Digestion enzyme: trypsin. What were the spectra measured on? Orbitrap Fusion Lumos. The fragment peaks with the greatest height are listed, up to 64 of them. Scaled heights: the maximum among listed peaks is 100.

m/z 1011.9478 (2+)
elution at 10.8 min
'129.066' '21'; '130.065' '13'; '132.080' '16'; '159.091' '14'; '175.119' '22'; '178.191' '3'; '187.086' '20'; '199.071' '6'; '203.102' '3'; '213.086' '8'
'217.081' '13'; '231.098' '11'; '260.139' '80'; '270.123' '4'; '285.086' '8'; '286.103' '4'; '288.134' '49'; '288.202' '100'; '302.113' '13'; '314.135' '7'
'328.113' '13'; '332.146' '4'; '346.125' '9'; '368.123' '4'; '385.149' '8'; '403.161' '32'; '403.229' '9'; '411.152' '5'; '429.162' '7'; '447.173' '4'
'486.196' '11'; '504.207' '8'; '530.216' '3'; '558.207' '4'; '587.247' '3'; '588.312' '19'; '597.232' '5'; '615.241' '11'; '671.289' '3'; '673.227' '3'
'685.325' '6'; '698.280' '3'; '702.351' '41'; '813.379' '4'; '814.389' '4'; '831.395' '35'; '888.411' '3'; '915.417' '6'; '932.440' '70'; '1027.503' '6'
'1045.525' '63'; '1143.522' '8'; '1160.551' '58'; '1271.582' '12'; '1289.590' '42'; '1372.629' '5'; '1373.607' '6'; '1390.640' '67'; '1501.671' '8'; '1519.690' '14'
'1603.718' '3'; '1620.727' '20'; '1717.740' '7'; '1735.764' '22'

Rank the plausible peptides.
TWDTETEDLTENGQDLR
Confidence: confident

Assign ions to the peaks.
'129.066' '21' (?); '130.065' '13' (?); '132.080' '16' (?); '159.091' '14' (Imm-W); '175.119' '22' (y1); '178.191' '3' (?); '187.086' '20' (?); '199.071' '6' (internal DT-18); '203.102' '3' (internal TE-28); '213.086' '8' (internal TE-18)
'217.081' '13' (internal DT); '231.098' '11' (internal TE); '260.139' '80' (a2); '270.123' '4' (b2-18); '285.086' '8' (?); '286.103' '4' (?); '288.134' '49' (b2); '288.202' '100' (y2); '302.113' '13' (internal WD); '314.135' '7' (internal TET-18)
'328.113' '13' (internal DTE-18); '332.146' '4' (internal TET); '346.125' '9' (internal DTE); '368.123' '4' (?); '385.149' '8' (b3-18); '403.161' '32' (b3); '403.229' '9' (y3); '411.152' '5' (?); '429.162' '7' (?); '447.173' '4' (internal DTET)
'486.196' '11' (b4-18); '504.207' '8' (b4); '530.216' '3' (?); '558.207' '4' (?); '587.247' '3' (?); '588.312' '19' (y5); '597.232' '5' (?); '615.241' '11' (b5-18); '671.289' '3' (?); '673.227' '3' (?)
'685.325' '6' (y6-17); '698.280' '3' (?); '702.351' '41' (y6); '813.379' '4' (y7-18); '814.389' '4' (y7-18 M+1); '831.395' '35' (y7); '888.411' '3' (?); '915.417' '6' (y8-17); '932.440' '70' (y8); '1027.503' '6' (?)
'1045.525' '63' (y9); '1143.522' '8' (y10-17); '1160.551' '58' (y10); '1271.582' '12' (y11-18); '1289.590' '42' (y11); '1372.629' '5' (y12-18); '1373.607' '6' (y12-17); '1390.640' '67' (y12); '1501.671' '8' (y13-18); '1519.690' '14' (y13)
'1603.718' '3' (y14-17); '1620.727' '20' (y14); '1717.740' '7' (y15-18); '1735.764' '22' (y15)

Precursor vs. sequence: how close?
The deviation from the calculated m/z of 1011.9480 is -0.2 ppm.

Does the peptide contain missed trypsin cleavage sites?
Zero.

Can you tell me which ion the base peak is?
m/z 288.202 corresponds to y2, i.e. the last 2 residues (LR), charge 1+.